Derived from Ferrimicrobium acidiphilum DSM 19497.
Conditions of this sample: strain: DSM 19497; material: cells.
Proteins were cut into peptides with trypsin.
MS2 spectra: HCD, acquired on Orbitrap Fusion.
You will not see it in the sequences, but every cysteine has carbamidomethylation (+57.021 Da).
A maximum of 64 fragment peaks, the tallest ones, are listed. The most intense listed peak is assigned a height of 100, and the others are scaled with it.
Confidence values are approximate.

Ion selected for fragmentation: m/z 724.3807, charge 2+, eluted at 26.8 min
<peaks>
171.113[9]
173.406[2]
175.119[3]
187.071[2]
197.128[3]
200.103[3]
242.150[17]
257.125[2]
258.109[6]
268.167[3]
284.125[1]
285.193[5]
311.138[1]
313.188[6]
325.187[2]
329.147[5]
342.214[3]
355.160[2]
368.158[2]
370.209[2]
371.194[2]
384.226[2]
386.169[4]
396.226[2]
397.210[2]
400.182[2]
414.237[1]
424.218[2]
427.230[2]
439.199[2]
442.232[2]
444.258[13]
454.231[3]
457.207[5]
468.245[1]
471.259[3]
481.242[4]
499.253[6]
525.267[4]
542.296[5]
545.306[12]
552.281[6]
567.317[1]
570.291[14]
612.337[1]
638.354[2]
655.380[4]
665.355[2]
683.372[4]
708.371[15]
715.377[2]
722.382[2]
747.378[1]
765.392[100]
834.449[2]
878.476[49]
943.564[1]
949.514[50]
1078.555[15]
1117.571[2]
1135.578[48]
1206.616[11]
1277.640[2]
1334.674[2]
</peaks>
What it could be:
1. LGAAGEAIGYTPTAR	99%
PTMs: none
Elemental formula: C63H102N18O21
Theoretical neutral mass: 1446.7467 Da
Error: +0.1 ppm
Share of listed intensity explained: 88%
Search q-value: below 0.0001
Neutral mass: 1446.747 Da
Order not shown by the fragments: P12-A14
Fragment ions:
765.392: y7
949.514: y9
878.476: y8
1135.578: y11
242.150: b3
1078.555: y10
708.371: y6
570.291: b7
444.258: y4
545.306: y5
1206.616: y12
171.113: b2
258.109: int. AGE
552.281: b7-H2O
313.188: b4
499.253: b6
542.296: a7
329.147: int. AAGE
285.193: a4
683.372: b8
655.380: a8
481.242: b6-H2O
342.214: a5
200.103: int. GAA
175.119: y1
471.259: a6
715.377: precursor-H2O^2
371.194: int. GEAI
1334.674: y14
722.382: b9-H2O
1117.571: y11-H2O
427.230: y4-NH3
187.071: int. GE
370.209: b5
257.125: int. GAAG
747.378: y7-H2O